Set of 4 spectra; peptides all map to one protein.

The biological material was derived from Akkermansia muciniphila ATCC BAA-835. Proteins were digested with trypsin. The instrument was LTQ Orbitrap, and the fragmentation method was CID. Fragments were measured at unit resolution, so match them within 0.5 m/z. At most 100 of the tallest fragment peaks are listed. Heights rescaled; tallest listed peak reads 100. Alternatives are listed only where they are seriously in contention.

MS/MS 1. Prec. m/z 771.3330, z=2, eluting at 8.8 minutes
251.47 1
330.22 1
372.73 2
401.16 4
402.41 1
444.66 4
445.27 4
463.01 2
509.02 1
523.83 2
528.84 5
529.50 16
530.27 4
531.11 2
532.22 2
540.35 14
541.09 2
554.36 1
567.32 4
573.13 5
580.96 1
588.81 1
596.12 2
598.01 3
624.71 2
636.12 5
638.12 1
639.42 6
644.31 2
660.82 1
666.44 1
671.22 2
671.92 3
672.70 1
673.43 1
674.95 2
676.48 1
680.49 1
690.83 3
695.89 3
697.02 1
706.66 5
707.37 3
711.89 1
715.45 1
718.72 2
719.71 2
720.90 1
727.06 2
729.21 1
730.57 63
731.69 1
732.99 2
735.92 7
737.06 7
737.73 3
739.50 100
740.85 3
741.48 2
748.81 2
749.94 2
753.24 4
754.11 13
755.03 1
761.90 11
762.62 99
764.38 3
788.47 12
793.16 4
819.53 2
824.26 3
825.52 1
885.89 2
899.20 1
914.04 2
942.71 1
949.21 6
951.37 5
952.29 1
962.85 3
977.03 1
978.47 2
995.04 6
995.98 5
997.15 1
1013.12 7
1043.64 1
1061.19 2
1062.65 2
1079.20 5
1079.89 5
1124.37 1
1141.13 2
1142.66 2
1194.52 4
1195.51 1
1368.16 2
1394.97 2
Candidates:
* EAM(+15.99)DQYGSDKPER (confidence 99%)
Identified fragments: 401.16 -> y3, 463.01 -> b4, 529.50 -> y4, 540.35 -> y9^2, 573.13 -> b5-H2O, 671.22 -> y11^2, 754.11 -> b6, 755.03 -> b6 M+1, 762.62 -> parent-H2O^2, 788.47 -> y7, 793.16 -> b7-H2O, 951.37 -> y8, 952.29 -> y8 M+1, 1013.12 -> b9, 1194.52 -> y10, 1195.51 -> y10 M+1

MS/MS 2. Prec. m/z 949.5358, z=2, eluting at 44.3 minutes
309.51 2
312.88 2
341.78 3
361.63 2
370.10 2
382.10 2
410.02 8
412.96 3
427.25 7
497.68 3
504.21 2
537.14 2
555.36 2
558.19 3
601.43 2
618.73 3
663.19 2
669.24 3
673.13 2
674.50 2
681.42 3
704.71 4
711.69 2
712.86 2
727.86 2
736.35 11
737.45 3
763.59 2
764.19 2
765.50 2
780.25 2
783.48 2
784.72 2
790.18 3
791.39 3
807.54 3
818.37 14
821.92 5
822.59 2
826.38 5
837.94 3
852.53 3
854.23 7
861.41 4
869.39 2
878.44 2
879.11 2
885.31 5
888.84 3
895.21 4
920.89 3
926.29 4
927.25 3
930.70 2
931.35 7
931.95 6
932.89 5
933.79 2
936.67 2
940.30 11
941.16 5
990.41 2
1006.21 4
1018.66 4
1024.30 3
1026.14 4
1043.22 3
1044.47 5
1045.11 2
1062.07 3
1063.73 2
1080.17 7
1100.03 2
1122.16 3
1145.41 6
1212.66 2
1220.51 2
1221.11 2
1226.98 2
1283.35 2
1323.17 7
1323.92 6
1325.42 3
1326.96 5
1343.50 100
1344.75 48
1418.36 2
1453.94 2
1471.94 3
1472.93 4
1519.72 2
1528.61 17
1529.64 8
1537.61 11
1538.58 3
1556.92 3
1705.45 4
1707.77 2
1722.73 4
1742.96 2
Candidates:
* AANIGKPTTLIGWVDSVR (confidence 90%)
Identified fragments: 410.02 -> b5-NH3, 427.25 -> b5, 558.19 -> y5-NH3, 736.35 -> b8-NH3 or y13^2, 818.37 -> y7, 826.38 -> a9, 854.23 -> b9, 931.35 -> y8, 940.30 -> parent-H2O^2, 1044.47 -> y9, 1145.41 -> y10, 1343.50 -> y12, 1528.61 -> y14, 1529.64 -> y14 M+1, 1537.61 -> b15, 1538.58 -> b15 M+1

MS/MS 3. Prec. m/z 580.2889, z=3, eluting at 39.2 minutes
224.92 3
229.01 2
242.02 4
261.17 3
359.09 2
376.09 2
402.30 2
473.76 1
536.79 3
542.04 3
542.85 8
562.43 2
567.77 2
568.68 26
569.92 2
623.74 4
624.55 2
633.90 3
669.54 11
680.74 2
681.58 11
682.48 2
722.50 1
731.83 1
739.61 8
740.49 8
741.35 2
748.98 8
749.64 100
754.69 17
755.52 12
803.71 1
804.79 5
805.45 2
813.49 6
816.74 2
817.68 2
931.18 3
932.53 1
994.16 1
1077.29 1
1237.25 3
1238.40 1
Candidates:
* LQC(+57.02)AEFMELLKDNK (confidence 99%)
Identified fragments: 224.92 -> b2-NH3, 242.02 -> b2, 261.17 -> y2, 376.09 -> y3, 542.85 -> y13^3, 633.90 -> y10^2, 669.54 -> y11^2, 739.61 -> b12^2, 749.64 -> y12^2, 813.49 -> y13^2

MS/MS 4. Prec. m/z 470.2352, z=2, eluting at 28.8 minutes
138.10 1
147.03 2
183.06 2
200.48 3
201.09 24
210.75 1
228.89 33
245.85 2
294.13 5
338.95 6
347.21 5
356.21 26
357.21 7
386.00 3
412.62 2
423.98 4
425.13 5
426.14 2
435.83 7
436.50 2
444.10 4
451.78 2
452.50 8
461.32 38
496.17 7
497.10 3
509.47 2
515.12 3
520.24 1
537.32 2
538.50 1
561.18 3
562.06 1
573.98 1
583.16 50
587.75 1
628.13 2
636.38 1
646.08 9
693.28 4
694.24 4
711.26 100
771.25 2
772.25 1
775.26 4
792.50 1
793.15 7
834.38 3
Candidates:
* DLQSAMFK (confidence 99%)
Identified fragments: 147.03 -> y1, 201.09 -> a2, 228.89 -> b2, 294.13 -> y2, 356.21 -> y6^2, 412.62 -> y7^2, 425.13 -> y3, 444.10 -> b4, 461.32 -> parent-H2O^2, 496.17 -> y4, 515.12 -> b5, 583.16 -> y5, 646.08 -> b6, 693.28 -> y6-H2O, 711.26 -> y6, 775.26 -> b7-H2O, 793.15 -> b7

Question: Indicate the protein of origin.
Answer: Aspartate--tRNA(Asp/Asn) ligase (aspS, B2UKU7).

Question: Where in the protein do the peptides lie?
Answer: AANIGKPTTLIGWVDSVR (14-31), EAMDQYGSDKPER (284-296), LQCAEFMELLKDNK (415-428), DLQSAMFK (502-509).

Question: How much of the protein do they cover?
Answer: 53 of 597 amino acid residues (9%).